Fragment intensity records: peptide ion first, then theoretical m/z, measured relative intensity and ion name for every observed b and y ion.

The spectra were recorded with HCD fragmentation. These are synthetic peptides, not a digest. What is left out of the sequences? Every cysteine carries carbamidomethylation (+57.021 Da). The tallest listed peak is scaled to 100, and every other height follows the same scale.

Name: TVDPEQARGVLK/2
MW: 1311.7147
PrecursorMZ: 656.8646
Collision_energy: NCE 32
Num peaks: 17
147.1128 12 y1
201.1234 20 b2
260.1969 9 y2
316.1503 13 b3
416.2867 2 y4
450.7667 2 y8++
499.2931 100 y9++
556.8066 24 y10++
572.3879 2 y5
606.3408 2 y11++
643.4250 5 y6
771.4835 8 y7
900.5261 6 y8
997.5789 46 y9
1053.5323 4 b10
1112.6058 22 y10
1166.6165 4 b11

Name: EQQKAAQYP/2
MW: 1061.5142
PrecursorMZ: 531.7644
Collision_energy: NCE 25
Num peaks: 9
116.0706 100 y1
258.1085 9 b2
279.1339 47 y2
392.7010 13 b7++
474.2327 20 b8++
656.3362 8 b6
784.3948 42 b7
805.4203 17 y7
947.4581 41 b8

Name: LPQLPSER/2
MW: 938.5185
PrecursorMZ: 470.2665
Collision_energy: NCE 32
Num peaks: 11
175.1190 14 y1
211.1441 8 b2
244.6268 6 y4++
339.2027 26 b3
391.1936 3 y3
413.7245 83 y7++
452.2867 3 b4
488.2463 100 y4
601.3304 64 y5
729.3890 61 y6
826.4418 21 y7

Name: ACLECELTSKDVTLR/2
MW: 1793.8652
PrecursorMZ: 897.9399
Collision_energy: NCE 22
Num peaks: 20
175.1190 40 y1
232.0750 43 b2
345.1591 31 b3
389.2507 37 y3
474.2017 45 b4
488.3191 81 y4
603.3461 35 y5
661.3427 57 y11++
725.8640 64 y12++
731.4410 26 y6
782.4060 90 y13++
818.4730 52 y7
862.4213 30 y14++
919.5208 100 y8
1032.6047 72 y9
1161.6473 47 y10
1307.5607 59 b11
1321.6780 69 y11
1450.7206 30 y12
1620.7607 32 b14

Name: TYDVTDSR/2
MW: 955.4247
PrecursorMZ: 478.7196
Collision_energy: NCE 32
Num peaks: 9
175.1190 3 y1
262.1510 51 y2
265.1183 11 b2
377.1779 4 y3
380.1452 15 b3
478.2256 21 y4
577.2940 28 y5
692.3210 100 y6
855.3843 8 y7

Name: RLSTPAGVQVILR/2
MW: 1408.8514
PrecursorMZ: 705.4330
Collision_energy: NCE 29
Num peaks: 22
175.1190 100 y1
270.1924 6 b2
288.2030 10 y2
357.2245 6 b3
391.7296 22 b8++
455.7589 26 b9++
458.2722 18 b4
476.8005 6 y9++
505.2931 44 b10++
561.8351 12 b11++
626.3621 6 b6
628.4141 4 y5
782.4519 18 b8
784.5040 6 y7
910.5105 32 b9
952.5938 44 y9
1009.5789 34 b10
1053.6415 4 y10
1122.6630 20 b11
1140.6736 18 y11
1235.7471 40 b12
1253.7576 32 y12

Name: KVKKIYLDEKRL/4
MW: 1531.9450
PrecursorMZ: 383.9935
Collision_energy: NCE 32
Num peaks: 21
132.1019 12 y1
208.6526 8 y3++
228.1707 36 b2
273.1739 84 y4++
288.2030 68 y2
330.6874 20 y5++
356.2656 12 b3
387.2294 32 y6++
416.2980 64 y3
435.9345 12 y10+++
468.7611 56 y7++
468.9573 12 y11+++
484.3606 8 b4
494.8131 16 b8++
525.3031 20 y8++
545.3406 40 y4
589.3506 40 y9++
653.3981 16 y10++
660.3675 100 y5
773.4516 52 y6
936.5149 40 y7